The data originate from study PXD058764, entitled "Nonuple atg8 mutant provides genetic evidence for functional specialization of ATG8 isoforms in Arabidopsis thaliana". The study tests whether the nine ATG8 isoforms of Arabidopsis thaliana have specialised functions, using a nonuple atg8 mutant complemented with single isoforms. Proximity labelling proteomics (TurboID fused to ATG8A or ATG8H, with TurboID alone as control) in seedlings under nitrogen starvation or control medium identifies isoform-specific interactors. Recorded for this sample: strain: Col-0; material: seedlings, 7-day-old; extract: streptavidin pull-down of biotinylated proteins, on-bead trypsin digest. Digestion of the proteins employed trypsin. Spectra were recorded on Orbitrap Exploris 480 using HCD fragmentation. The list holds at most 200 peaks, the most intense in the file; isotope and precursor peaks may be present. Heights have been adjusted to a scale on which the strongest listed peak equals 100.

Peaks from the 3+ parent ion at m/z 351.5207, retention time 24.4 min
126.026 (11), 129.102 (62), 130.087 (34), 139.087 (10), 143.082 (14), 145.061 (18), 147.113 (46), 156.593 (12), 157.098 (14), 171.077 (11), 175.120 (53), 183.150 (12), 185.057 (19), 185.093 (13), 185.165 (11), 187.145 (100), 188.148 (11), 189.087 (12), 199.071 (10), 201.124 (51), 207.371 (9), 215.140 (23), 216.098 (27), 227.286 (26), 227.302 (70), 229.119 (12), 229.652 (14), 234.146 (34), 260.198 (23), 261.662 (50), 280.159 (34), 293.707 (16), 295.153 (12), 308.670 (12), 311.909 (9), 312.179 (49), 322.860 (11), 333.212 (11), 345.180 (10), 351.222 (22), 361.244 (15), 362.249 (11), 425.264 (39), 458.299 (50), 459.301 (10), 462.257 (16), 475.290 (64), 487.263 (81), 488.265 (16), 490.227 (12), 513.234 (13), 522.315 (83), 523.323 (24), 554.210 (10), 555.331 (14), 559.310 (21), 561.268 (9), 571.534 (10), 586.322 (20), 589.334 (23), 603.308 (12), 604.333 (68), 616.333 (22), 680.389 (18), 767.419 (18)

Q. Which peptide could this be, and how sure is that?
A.
1) PSTSGTPIHR: 0.99

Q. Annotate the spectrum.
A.
* 156.59 = y2²⁺
* 157.10 = a2
* 175.12 = y1
* 185.09 = b2
* 261.66 = y4²⁺
* 295.15 = y2-NH3
* 312.18 = y2
* 425.26 = y3
* 513.23 = b6-H2O
* 522.32 = y4
* 523.32 = y4 isotope
* 680.39 = y6
* 767.42 = y7

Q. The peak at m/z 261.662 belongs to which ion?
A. The signal at m/z 261.662 is annotated y4²⁺: the last 4 residues (PIHR), charge 2+.

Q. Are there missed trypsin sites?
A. No, none.

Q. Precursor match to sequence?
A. Calculated m/z 351.5210 implies an error of -0.7 ppm.

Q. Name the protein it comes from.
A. Pantothenate kinase 2 (PANK2, Q8L5Y9), residues 34 to 43 (shared; other genes: 1).